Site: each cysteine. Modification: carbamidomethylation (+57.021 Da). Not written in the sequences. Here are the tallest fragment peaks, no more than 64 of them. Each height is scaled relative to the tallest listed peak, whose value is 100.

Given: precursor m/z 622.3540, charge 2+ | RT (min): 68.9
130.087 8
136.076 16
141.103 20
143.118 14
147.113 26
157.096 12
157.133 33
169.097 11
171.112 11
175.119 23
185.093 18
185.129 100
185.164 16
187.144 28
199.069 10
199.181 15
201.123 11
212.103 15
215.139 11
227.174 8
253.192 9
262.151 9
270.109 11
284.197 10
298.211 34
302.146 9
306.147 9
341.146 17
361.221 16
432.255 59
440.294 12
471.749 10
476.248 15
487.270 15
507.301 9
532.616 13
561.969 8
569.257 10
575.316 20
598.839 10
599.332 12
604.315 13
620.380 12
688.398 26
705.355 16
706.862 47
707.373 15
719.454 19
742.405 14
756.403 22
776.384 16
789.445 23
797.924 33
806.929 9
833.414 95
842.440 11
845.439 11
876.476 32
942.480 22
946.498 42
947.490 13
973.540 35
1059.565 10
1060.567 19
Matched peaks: {"185.129": "b2", "833.414": "y9", "432.255": "y4", "946.498": "y10", "298.211": "b3", "157.133": "a2", "175.119": "y1", "705.355": "y7", "776.384": "y8", "604.315": "y6", "1059.565": "y11", "284.197": "internal-IIG"}
Peptide candidates:
  IAIIGATGN[Deamidated]VGTR	98%
Molecular formula: C53H94N16O18 | Backbone bonds with an ion: 8 of 12 | Protein: NAD-dependent epimerase/dehydratase (Rmet_2094, Q1LLK3) | Stretches of unproven order: I1-A2, G8-N9, V10-T12

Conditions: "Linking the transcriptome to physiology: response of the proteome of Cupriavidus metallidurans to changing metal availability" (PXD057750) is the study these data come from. The sample comes from Cupriavidus metallidurans CH34. The sample: medium: Tris-buffered mineral salt medium with sodium gluconate. Digestion: trypsin. Spectra from Orbitrap Exploris 480, fragmentation method HCD.